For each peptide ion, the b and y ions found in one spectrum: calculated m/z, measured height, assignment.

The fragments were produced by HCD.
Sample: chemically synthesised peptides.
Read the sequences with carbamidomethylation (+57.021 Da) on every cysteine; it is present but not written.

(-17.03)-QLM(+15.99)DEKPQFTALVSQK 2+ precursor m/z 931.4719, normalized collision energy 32
147.113 2700 [y1]
225.123 400 [b2]
275.171 1400 [y2]
362.203 9999 [y3]
372.159 8598 [b3]
461.272 3200 [y4]
485.221 100 [b8 2+]
487.186 7099 [b4]
558.755 200 [b9 2+]
559.814 1000 [y10 2+]
574.356 1999 [y5]
609.279 600 [b10 2+]
616.228 1999 [b5]
623.861 1400 [y11 2+]
644.798 200 [b11 2+]
645.393 1200 [y6]
688.383 1300 [y12 2+]
701.340 200 [b12 2+]
746.441 1600 [y7]
819.414 300 [y14 2+]
858.419 400 [b15 2+]
893.509 1700 [y8]
969.435 800 [b8]
1021.568 400 [y9]
1116.503 400 [b9]
1118.620 9799 [y10]
1217.551 200 [b10]
1246.715 900 [y11]
1288.588 1100 [b11]
1375.758 200 [y12]
1401.672 700 [b12]
1500.740 300 [b13]

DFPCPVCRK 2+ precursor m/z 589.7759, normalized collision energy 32
147.113 200 [y1]
263.103 700 [b2]
303.214 200 [y2]
330.187 500 [y5 2+]
360.155 200 [b3]
410.202 1700 [y6 2+]
458.728 9999 [y7 2+]
463.245 400 [y3]
532.262 1400 [y8 2+]
562.313 300 [y4]
659.366 9901 [y5]
819.396 1700 [y6]
916.449 3798 [y7]

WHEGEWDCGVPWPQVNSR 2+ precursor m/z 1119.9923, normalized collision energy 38
175.119 1000 [y1]
262.151 400 [y2]
324.146 6699 [b2]
376.194 800 [y3]
453.188 3100 [b3]
475.262 800 [y4]
639.252 800 [b5]
700.374 5698 [y6]
825.331 300 [b6]
886.453 400 [y7]
983.506 9999 [y8]
1139.596 900 [y10]
1157.411 300 [b9]
1256.479 300 [b10]
1299.626 2400 [y11]
1414.653 300 [y12]
1600.733 200 [y13]

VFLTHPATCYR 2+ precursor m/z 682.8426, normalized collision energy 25
175.119 700 [y1]
247.144 1800 [b2]
360.228 700 [b3]
452.708 1600 [y7 2+]
461.276 800 [b4]
503.232 1300 [y8 2+]
559.774 2700 [y9 2+]
598.335 2300 [b5]
599.261 300 [y4]
633.308 1200 [y10 2+]
670.298 400 [y5]
766.425 200 [b7]
767.350 9999 [y6]
904.409 2400 [y7]
1005.457 1600 [y8]
1118.541 900 [y9]

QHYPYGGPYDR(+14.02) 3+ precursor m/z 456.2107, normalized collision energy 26
189.135 1700 [y1]
266.125 1000 [b2]
282.642 9999 [y4 2+]
304.162 1200 [y2]
311.153 2199 [y5 2+]
373.666 200 [b6 2+]
429.188 3601 [b3]
467.225 5097 [y3]
526.241 900 [b4]
564.278 6000 [y4]
621.299 2199 [y5]
678.321 6601 [y6]
689.304 200 [b5]
746.326 600 [b6]
803.347 1600 [b7]
841.384 200 [y7]

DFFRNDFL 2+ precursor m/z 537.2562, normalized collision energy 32
132.102 2400 [y1]
263.103 900 [b2]
279.170 400 [y2]
566.272 300 [b4]
664.341 700 [y5]
680.315 1300 [b5]
795.342 9999 [b6]
811.410 3999 [y6]
942.410 2099 [b7]

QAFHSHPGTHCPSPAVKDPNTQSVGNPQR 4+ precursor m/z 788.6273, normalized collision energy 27
347.171 714 [b3]
400.230 1428 [y3]
550.755 1428 [b10 2+]
571.295 2856 [y5]
599.302 2142 [y11 2+]
630.770 5712 [b11 2+]
670.363 1428 [y6]
684.669 1428 [y19 3+]
708.321 1428 [b6]
730.355 714 [y20 3+]
757.395 4284 [y7]
771.339 2142 [b14 2+]
815.396 4284 [y23 3+]
854.442 4284 [y16 2+]
861.082 714 [y24 3+]
885.454 1428 [y8]
890.093 1428 [y25 3+]
935.779 1428 [y26 3+]
946.485 9999 [y18 2+]
977.952 1428 [b18 2+]
984.802 714 [y27 3+]
986.501 1428 [y9]
1026.479 2142 [b19 2+]
1100.544 714 [y10]
1197.597 2856 [y11]

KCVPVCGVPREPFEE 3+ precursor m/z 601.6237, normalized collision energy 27
148.060 4799 [y1]
243.131 300 [b4 2+]
277.103 800 [y2]
289.133 600 [b2]
292.665 600 [b5 2+]
372.680 300 [b6 2+]
388.201 2199 [b3]
401.191 1500 [b7 2+]
450.725 300 [b8 2+]
452.214 1600 [y7 2+]
485.254 1600 [b4]
521.224 400 [y4]
584.323 2199 [b5]
641.823 1200 [b11 2+]
690.350 400 [b12 2+]
744.353 800 [b6]
763.884 5000 [b13 2+]
801.375 5898 [b7]
828.405 5698 [b14 2+]
900.443 1100 [b8]
903.421 9999 [y7]
1059.510 500 [y9]
1219.541 300 [y10]

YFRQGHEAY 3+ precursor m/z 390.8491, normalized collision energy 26
182.081 7099 [y1]
253.118 1400 [y2]
311.139 300 [b2]
395.193 9198 [b6 2+]
430.704 1400 [y7 2+]
459.714 9999 [b7 2+]
467.240 400 [b3]
495.233 7299 [b8 2+]
504.238 7201 [y8 2+]
519.220 200 [y4]
576.241 200 [y5]
595.299 200 [b4]
652.320 1200 [b5]
704.300 200 [y6]
789.379 2099 [b6]
918.422 100 [b7]

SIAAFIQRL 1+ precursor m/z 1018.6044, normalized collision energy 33
201.123 1899 [b2]
272.160 6298 [b3]
288.203 1700 [y2]
343.198 9999 [b4]
416.262 1899 [y3]
490.266 7499 [b5]
529.346 1500 [y4]
603.350 1700 [b6]
676.414 1000 [y5]
731.409 500 [b7]
747.451 900 [y6]
818.488 900 [y7]
887.510 4899 [b8]

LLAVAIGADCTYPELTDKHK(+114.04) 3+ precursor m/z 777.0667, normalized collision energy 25
227.175 2700 [b2]
261.156 300 [y1]
298.213 2900 [b3]
397.281 1000 [b4]
398.215 200 [y2]
468.318 1899 [b5]
526.310 300 [y3]
541.285 300 [y8 2+]
581.402 700 [b6]
638.424 200 [b7]
641.337 200 [y4]
753.356 500 [y11 2+]
810.870 700 [y12 2+]
846.388 1899 [y13 2+]
874.899 9799 [y14 2+]
931.441 5400 [y15 2+]
966.960 9999 [y16 2+]
1016.494 3100 [y17 2+]
1052.012 6601 [y18 2+]
1081.564 1899 [y8]
1108.554 400 [y19 2+]
1244.627 300 [y9]